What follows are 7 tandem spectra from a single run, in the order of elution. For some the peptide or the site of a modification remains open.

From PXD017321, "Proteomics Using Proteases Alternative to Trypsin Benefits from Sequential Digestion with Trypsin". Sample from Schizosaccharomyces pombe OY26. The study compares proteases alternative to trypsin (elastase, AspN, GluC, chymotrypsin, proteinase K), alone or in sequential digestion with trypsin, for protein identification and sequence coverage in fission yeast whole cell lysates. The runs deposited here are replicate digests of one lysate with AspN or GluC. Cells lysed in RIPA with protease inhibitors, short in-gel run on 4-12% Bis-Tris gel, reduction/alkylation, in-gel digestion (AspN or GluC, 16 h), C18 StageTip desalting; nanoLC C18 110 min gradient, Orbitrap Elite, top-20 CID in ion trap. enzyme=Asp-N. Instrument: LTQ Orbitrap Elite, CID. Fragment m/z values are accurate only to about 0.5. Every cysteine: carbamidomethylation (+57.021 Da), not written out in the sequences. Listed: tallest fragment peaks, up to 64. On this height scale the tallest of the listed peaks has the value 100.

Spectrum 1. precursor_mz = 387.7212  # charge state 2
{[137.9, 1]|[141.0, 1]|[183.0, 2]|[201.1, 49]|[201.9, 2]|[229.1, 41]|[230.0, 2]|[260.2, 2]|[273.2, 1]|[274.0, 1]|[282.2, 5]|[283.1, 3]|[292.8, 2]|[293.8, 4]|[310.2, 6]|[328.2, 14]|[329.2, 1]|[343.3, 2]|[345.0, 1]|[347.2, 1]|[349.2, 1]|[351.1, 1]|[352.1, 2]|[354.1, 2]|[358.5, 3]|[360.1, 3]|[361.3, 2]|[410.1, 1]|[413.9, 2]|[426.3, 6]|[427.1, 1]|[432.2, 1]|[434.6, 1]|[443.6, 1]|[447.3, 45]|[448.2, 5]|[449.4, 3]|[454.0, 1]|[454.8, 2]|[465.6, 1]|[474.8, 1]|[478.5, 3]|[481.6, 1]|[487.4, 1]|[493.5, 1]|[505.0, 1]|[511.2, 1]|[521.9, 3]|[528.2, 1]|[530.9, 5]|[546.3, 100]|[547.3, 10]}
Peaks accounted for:
- 360.1: y3 +NVK
- 447.3: y4 +S
- 546.3: y5 +V
- 229.1: b2 +DL
- 328.2: b3 +V
- 310.2: b3-18
- 201.1: a2
- 448.2: y4+i
- 547.3: y5+i
Suggested sequence: DLVSNVK
Probability correct: 70%

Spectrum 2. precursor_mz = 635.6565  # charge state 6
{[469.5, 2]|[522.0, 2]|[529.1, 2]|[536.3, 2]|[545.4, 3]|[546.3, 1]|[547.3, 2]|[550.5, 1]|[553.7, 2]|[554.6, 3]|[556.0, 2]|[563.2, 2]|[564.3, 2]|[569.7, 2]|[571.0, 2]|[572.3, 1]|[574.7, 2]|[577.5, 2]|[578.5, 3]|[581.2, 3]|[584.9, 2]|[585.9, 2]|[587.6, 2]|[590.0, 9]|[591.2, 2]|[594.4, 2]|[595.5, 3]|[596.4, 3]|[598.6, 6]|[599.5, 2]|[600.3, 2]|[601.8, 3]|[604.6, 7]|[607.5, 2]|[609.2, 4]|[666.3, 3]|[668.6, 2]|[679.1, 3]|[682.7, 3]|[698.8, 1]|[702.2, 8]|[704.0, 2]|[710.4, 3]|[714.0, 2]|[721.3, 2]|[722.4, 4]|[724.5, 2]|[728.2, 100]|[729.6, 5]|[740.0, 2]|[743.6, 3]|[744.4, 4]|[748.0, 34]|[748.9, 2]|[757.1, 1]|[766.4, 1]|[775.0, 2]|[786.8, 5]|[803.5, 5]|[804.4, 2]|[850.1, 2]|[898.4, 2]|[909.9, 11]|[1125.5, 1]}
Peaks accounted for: nothing assigned
Suggested sequence: unassigned

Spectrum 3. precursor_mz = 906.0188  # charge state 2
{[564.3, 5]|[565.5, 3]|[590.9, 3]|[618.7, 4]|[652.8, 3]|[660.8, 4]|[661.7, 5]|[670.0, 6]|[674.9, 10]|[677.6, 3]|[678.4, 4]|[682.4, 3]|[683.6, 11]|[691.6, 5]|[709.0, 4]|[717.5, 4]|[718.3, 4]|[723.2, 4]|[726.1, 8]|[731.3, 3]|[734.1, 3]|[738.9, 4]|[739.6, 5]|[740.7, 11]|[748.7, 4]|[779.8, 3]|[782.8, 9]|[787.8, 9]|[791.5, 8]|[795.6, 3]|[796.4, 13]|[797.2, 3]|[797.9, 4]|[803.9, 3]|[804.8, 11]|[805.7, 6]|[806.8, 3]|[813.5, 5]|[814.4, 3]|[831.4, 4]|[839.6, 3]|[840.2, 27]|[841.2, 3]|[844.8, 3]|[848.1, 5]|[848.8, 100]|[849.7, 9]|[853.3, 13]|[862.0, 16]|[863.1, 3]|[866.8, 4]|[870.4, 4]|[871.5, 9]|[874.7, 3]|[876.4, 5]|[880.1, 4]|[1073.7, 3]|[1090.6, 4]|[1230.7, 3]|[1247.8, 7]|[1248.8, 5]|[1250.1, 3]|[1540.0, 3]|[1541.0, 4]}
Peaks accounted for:
- 1247.8: y11
- 1540.0: y13 +YE
- 848.8: y14(2+) +R
- 564.3: b4
- 677.6: b5 +L
- 862.0: b14(2+)
- 1230.7: y11-17
- 1248.8: y11+i
Suggested sequence: DRYELKNGRHIILLA
Probability correct: 99%

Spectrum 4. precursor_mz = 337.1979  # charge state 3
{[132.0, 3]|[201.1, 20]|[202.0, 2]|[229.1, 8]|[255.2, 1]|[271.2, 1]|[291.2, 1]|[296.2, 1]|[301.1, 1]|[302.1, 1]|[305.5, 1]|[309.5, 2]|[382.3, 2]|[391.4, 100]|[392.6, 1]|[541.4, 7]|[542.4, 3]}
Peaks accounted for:
- 132.0: y1 +L
- 391.4: y7(2+)
- 229.1: b2 +DI
- 201.1: a2
Suggested sequence: DILSGRVHL
Probability correct: 85%

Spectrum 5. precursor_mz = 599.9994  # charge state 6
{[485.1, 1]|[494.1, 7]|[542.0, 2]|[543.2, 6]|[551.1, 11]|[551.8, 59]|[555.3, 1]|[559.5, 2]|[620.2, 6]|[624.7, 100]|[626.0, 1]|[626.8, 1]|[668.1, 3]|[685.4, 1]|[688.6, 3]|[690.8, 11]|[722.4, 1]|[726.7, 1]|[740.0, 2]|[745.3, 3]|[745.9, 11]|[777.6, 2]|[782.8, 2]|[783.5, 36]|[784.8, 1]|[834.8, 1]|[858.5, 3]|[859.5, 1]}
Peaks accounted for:
- 494.1: b8(2+)
- 551.8: b9(2+) +D
- 783.5: y7-18
Suggested sequence: DKPNKKKFDPRVWIHEGEKTMTKRVLTALE
Probability correct: 35%

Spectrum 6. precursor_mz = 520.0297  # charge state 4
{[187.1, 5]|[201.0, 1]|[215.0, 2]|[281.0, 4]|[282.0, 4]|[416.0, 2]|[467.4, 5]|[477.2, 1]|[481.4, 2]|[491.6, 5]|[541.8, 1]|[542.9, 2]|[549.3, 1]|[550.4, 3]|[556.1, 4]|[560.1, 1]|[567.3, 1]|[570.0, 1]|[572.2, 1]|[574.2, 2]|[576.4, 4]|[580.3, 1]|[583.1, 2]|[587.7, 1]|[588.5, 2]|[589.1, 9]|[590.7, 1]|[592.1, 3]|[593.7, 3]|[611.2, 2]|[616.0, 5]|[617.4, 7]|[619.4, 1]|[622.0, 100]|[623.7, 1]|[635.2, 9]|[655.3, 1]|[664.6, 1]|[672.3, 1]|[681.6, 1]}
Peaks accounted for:
- 592.1: y10(2+)
- 622.0: y15(3+)
- 215.0: b2 +DV
- 187.1: a2
- 589.1: y14(3+) or b10-17(2+)
Suggested sequence: DVVDRFYSNPKAIFRLH
Probability correct: 85%

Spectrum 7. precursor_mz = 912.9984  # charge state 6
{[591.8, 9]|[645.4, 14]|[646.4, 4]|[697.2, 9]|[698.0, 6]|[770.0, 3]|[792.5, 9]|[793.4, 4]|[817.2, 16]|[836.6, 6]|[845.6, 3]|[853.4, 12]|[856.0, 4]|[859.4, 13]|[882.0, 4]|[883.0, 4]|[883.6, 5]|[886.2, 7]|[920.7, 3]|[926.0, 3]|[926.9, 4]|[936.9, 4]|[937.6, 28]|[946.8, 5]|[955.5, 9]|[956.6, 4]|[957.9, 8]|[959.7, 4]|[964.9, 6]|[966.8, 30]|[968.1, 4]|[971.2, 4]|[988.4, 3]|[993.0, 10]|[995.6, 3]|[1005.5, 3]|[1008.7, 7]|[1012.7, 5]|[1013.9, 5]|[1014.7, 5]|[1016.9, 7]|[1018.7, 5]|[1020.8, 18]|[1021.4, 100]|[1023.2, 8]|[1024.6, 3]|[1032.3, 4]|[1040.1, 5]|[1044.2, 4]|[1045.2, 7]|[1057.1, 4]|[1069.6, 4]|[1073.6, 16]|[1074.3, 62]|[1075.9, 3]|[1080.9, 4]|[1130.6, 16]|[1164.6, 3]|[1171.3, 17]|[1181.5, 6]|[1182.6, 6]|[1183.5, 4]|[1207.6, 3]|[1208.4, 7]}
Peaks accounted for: nothing assigned
Suggested sequence: no peptide assigned